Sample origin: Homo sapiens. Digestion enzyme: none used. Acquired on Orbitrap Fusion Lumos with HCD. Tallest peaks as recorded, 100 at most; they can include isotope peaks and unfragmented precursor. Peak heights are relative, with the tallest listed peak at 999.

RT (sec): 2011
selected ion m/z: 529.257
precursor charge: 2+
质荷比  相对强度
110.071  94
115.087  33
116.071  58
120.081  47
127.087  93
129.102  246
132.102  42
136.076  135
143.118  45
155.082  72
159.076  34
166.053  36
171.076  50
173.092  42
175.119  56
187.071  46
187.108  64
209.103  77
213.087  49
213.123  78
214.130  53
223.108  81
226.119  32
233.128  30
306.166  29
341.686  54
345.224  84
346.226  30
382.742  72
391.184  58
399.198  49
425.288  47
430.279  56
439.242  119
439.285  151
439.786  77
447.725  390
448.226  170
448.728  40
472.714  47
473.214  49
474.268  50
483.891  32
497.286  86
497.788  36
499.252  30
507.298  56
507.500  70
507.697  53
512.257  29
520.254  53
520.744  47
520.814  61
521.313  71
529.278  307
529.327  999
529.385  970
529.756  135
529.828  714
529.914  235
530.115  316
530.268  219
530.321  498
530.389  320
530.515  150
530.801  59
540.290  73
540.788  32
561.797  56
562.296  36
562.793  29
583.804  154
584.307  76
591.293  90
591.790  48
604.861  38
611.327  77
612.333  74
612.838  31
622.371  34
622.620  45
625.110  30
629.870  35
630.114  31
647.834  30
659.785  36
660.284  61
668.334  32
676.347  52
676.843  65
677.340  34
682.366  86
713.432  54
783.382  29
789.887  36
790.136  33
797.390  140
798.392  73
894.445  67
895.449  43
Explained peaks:
447.725: y8^2
448.226: y8^2 iso1
797.390: y7
136.076: imm(Y)
110.071: imm(H)
682.366: y6
345.224: y3
611.327: y5
798.392: y7 iso1
894.445: y8
341.686: y6^2
520.254: precursor-H2O^2
474.268: y4
399.198: y7^2
520.744: precursor-NH3^2
895.449: y8 iso1
132.102: y1
448.728: y8^2 iso2
233.128: a2
346.226: y3 iso1
306.166: y5^2
Proposed sequence: YPDAHEGRL (99%)
Mods: none
Chemical formula: C46H68N14O15
Monoisotopic mass: 1056.4989 Da
Intensity explained: 17%
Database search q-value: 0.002
Protein: Endoribonuclease Dicer (DICER1, Q9UPY3)
Residues: 1335-1343
Taxon: Homo sapiens
Neutral mass: 1056.499 Da